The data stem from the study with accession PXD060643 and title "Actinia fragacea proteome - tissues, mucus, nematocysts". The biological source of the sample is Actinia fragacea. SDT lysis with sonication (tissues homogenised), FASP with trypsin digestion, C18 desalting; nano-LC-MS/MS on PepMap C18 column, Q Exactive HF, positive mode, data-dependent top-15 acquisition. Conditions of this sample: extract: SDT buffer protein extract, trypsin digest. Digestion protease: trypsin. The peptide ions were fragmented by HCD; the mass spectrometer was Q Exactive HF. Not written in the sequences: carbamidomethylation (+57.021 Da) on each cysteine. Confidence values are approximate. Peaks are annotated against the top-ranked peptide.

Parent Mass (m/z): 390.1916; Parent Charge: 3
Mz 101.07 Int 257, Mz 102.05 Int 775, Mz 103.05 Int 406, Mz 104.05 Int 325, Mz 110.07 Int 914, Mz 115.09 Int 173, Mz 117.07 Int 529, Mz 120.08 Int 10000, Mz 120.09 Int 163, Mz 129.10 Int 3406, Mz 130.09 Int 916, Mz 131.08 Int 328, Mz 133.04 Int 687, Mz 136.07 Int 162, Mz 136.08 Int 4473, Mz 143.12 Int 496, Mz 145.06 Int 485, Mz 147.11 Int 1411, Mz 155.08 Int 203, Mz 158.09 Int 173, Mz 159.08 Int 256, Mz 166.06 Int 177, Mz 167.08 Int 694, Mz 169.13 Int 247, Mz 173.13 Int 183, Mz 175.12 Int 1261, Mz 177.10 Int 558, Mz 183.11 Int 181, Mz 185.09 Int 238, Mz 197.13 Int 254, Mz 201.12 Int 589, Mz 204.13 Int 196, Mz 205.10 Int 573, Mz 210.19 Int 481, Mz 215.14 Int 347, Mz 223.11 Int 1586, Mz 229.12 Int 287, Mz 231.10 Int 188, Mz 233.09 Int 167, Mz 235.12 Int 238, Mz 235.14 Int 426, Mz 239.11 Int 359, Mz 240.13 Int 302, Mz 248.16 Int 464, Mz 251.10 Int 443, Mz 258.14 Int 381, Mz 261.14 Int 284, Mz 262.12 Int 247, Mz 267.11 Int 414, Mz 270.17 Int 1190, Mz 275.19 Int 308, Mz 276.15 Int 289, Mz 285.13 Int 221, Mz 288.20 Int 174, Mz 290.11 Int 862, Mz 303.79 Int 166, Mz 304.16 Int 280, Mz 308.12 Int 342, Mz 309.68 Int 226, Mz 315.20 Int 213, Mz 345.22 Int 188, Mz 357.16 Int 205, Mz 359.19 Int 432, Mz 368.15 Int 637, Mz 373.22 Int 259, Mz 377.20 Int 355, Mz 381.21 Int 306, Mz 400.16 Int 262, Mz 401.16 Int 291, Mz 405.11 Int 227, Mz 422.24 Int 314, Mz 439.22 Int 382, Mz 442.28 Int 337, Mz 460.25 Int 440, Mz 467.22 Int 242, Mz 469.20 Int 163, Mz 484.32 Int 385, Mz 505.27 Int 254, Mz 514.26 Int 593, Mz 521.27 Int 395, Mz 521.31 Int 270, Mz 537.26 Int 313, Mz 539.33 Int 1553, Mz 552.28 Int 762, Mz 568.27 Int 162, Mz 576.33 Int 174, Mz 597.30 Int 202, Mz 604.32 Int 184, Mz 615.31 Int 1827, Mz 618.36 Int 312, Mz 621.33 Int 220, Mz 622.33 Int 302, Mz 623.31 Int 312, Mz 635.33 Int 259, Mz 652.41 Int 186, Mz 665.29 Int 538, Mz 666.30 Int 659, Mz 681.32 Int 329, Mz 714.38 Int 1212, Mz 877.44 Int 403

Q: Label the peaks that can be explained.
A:
147.11  y1 +K
248.16  y2 +T
377.20  y3 +E
514.26  y4 +H
615.31  y5 +T
714.38  y6 +V
877.44  y7 +Y
439.22  y7 2+
205.10  b2 +FG
129.10  y1-H2O
130.09  y1-NH3
359.19  y3-H2O
597.30  y5-H2O
177.10  a2
117.07  internal GS-CO
145.06  internal GS
173.13  internal VT-CO
183.11  internal VT-H2O
201.12  internal VT
223.11  internal SY-CO
231.10  internal ET
239.11  internal TH
251.10  internal SY
267.11  internal HE
290.11  internal GSY-H2O
308.12  internal GSY
368.15  internal THE
467.22  internal VTHE
469.20  internal THET
102.05  E immonium
110.07  H immonium
120.08  F immonium
136.08  Y immonium

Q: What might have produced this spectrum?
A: FGSYVTHETK - firm, 99%

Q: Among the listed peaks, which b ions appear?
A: b2.